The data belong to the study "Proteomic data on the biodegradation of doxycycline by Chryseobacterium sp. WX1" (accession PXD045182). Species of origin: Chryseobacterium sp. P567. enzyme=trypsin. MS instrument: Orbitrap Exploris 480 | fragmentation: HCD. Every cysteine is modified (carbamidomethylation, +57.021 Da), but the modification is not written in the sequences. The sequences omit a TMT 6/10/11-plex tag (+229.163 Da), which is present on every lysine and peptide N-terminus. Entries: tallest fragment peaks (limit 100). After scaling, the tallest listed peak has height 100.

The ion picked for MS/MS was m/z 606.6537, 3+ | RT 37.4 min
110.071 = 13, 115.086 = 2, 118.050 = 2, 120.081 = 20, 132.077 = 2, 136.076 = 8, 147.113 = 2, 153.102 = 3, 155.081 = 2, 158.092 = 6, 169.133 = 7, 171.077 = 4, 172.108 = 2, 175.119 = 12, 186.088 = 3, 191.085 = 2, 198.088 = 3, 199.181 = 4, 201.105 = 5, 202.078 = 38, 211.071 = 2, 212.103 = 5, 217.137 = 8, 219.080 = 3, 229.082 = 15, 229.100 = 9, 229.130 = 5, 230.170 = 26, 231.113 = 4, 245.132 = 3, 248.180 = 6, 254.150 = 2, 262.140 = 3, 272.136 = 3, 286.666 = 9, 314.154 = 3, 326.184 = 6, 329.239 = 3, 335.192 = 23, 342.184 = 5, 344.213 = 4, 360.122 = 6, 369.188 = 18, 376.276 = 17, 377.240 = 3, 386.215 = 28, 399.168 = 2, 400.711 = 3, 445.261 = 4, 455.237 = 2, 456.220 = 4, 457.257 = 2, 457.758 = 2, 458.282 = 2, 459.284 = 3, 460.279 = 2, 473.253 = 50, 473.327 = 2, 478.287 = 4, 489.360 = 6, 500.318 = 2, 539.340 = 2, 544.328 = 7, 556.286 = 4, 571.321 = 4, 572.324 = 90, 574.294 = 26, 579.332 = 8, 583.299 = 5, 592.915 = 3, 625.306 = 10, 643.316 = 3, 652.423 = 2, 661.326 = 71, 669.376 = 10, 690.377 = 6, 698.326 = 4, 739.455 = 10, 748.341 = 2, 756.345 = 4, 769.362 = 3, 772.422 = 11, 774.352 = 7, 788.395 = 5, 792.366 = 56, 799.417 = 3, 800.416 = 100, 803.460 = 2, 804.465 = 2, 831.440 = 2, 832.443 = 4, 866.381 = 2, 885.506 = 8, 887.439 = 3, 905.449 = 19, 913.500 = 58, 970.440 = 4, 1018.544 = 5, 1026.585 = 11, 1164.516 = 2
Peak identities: 175.119 (y1 +R) | 386.215 (y4 +PGG) | 574.294 (y6 +TS) | 661.326 (y7 +S) | 792.366 (y8 +M) | 905.449 (y9 +L) | 344.213 (b1 +N) | 473.253 (b2 +E) | 572.324 (b3 +V) | 669.376 (b4 +P) | 800.416 (b5 +M) | 913.500 (b6 +L) | 1026.585 (b7 +L) | 158.092 (y1-17) | 272.136 (y3-17) | 369.188 (y4-17) | 556.286 (y6-18) | 643.316 (y7-18) | 774.352 (y8-18) | 887.439 (y9-18) | 445.261 (a2) | 544.328 (a3) | 772.422 (a5) | 885.506 (a6) | 155.081 (int PG) | 191.085 (int MS-28) | 201.105 (int PM-28) | 212.103 (int PGG) | 217.137 (int ML-28) | 219.080 (int MS) | 229.100 (int PM) | 245.132 (int ML) | 342.184 (int PML) | 230.170 (whole tag)
Suggested sequence: NEVPMLLMSTSPGGR
Confidence: near certain, 99%
Also possible: none found
Modified residues: only the fixed ones
Formula: C74[13C]4H133N20[15N]O24S2
Cleavages seen: 11 of 14
Measured neutral mass: 1816.939 Da
Peptide ends: one end was not made by the enzyme